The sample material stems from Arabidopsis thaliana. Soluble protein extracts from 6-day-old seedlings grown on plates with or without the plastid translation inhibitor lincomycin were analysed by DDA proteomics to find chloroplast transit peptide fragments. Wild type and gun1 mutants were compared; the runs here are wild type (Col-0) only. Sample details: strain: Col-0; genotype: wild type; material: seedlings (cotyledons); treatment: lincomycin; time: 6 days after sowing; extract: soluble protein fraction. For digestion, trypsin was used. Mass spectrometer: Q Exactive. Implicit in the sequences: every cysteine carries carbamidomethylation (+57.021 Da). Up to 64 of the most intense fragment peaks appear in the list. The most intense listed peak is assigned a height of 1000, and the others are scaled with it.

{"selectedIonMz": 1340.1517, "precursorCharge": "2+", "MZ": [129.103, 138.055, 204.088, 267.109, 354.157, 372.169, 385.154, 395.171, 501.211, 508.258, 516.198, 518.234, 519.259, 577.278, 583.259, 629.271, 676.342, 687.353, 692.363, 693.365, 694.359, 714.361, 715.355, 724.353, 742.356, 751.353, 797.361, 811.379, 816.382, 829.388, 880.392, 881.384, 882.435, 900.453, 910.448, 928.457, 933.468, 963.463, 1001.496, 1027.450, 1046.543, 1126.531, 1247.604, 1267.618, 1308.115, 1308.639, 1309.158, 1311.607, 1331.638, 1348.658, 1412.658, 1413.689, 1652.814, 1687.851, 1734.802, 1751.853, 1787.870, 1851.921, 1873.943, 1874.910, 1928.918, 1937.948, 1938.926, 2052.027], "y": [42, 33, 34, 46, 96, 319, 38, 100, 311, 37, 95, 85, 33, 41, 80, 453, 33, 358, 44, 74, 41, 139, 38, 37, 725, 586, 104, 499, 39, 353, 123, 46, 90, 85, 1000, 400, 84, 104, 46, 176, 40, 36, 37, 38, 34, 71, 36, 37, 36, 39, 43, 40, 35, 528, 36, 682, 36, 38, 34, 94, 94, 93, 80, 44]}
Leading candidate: AYHEQLSVPEITNAVFEPASM(ox)MAK
Confidence: 55%
Alternative assignments: AYHEQLSVPEITNAVFEPASMM(ox)AK - 45%
The fragments leave the site open.
Peak annotations under the best match: 910.448 b8-H2O, 742.356 b6, 1751.853 y16, 751.353 y7, 1687.851 y16-CH4SO, 811.379 b7-H2O, 629.271 b5, 928.457 b8, 687.353 y7-CH4SO, 829.388 b7, 372.169 b3, 501.211 b4, 1027.450 y9, 714.361 a6, 880.392 y8, 963.463 y9-CH4SO, 395.171 int(HEQ), 354.157 b3-H2O, 1937.948 y18, 900.453 b16^2+, 583.259 y5, 267.109 int(HE), 1412.658 y13, 129.103 y1-H2O, 1348.658 y13-CH4SO, 1311.607 y12, 724.353 b6-H2O, 1331.638 prec-NH3^2+, 1126.531 y10, 1734.802 y16-NH3, 1652.814 b15, 1873.943 y18-CH4SO, 676.342 b12-NH3^2+, 519.259 y5-CH4SO